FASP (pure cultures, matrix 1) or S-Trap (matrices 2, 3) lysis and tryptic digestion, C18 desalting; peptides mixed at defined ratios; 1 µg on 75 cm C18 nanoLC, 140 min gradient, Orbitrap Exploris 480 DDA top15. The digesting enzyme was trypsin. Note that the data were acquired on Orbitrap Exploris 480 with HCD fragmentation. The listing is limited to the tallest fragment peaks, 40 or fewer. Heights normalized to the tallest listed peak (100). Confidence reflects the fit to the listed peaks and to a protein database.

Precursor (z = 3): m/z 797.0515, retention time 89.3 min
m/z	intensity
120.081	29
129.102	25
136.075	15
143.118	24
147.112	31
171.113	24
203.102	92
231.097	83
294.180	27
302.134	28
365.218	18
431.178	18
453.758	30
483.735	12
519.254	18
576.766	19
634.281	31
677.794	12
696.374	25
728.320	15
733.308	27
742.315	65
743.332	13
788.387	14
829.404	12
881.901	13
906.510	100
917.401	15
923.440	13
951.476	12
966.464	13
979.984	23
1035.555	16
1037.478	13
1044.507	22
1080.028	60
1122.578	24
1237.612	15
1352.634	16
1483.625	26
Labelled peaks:
147.112: y1
294.180: y2
365.218: y3
696.374: y6
906.510: y8
453.758: y8 2+
1035.555: y9
1122.578: y10
1237.612: y11
1352.634: y12
923.440: y16 2+
979.984: y17 2+
1044.507: y18 2+
1080.028: y19 2+
231.097: b2
302.134: b3
431.178: b4
829.404: b7
966.464: b8
483.735: b8 2+
519.254: b9 2+
576.766: b10 2+
634.281: b11 2+
677.794: b12 2+
1483.625: b13
742.315: b13 2+
129.102: y1-H2O
733.308: b13-H2O 2+
881.901: b16-H2O 2+
203.102: a2
120.081: imm. F
Call: TEAEIERHADDSEPLSMLAFK - 0.99
Precursor error: +2.5 ppm
Explained intensity: 86%
Bond coverage: 15 of 20
Precursor neutral mass: 2388.133 Da